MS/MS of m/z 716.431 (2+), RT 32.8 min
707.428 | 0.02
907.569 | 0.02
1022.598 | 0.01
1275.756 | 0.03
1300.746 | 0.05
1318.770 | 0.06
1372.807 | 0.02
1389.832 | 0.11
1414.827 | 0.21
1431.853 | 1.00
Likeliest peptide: RPRDLPAIQPRL
Confidence in the match: good, 90%
Modified residues: none
Elemental formula: C63H110N22O16
Calculated mass: 1430.8470 Da
Intensity explained: 74%
Order not fixed by the main ion series: P2-R3, L5-R11
Ion assignments: precursor-H2O²⁺ 707.428, y8 907.569, y9 1022.598, y11 1275.756, b11 1300.746, precursor 1431.853

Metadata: Organism of origin: Homo sapiens. Conditions of this sample: strain: C1R.B*07:02; material: B-lymphoblastoid cells; genotype: transfected with HLA-B*07:02; treatment: uninfected; extract: HLA class I peptides immunopurified with W6/32 antibody; fraction: pool 8. Data were acquired on peptides that had not been treated with a protease. These spectra were measured on Q Exactive.